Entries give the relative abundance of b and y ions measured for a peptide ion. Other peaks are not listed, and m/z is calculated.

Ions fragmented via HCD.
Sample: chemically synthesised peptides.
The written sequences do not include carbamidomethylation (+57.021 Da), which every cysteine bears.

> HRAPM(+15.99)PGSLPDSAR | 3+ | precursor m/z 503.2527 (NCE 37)
147.587(156) "b2 2+"
175.119(1529) "y1"
183.106(787) "b3 2+"
231.632(2279) "b4 2+"
246.156(212) "y2"
273.138(1813) "y5 2+"
294.167(1037) "b2"
305.150(5034) "b5 2+"
329.680(57) "y6 2+"
333.188(5302) "y3"
353.676(224) "b6 2+"
365.204(1366) "b3"
382.187(1571) "b7 2+"
425.703(1058) "b8 2+"
448.215(1577) "y4"
450.233(362) "y9 2+"
462.257(182) "b4"
482.245(754) "b9 2+"
545.268(9999) "y5"
588.285(66) "b11 2+"
609.293(2551) "b5"
658.352(1059) "y6"
685.846(123) "y13 2+"
745.384(2092) "y7"
763.367(132) "b7"
802.405(1605) "y8"
850.399(216) "b8"
899.458(2893) "y9"
963.483(128) "b9"

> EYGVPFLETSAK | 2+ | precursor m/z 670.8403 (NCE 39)
147.113(2198) "y1"
218.150(1546) "y2"
293.113(2671) "b2"
305.182(2785) "y3"
350.135(4135) "b3"
406.230(5776) "y4"
446.742(211) "y8 2+"
535.272(3330) "y5"
648.356(3989) "y6"
795.425(2529) "y7"
892.477(9999) "y8"
1048.567(684) "y10"

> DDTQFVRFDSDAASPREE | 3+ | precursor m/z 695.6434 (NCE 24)
148.060(4658) "y1"
231.061(1941) "b2"
265.632(832) "y4 2+"
277.103(732) "y2"
309.148(386) "y5 2+"
332.109(1687) "b3"
344.667(421) "y6 2+"
460.167(1233) "b4"
530.257(6152) "y4"
607.236(1102) "b5"
617.289(5615) "y5"
688.326(6176) "y6"
690.313(9999) "y12 2+"
699.302(1145) "b12 2+"
734.821(680) "b13 2+"
739.847(2308) "y13 2+"
759.363(2307) "y7"
813.381(3718) "y14 2+"
877.411(1610) "y15 2+"
927.935(749) "y16 2+"
1326.560(605) "b11"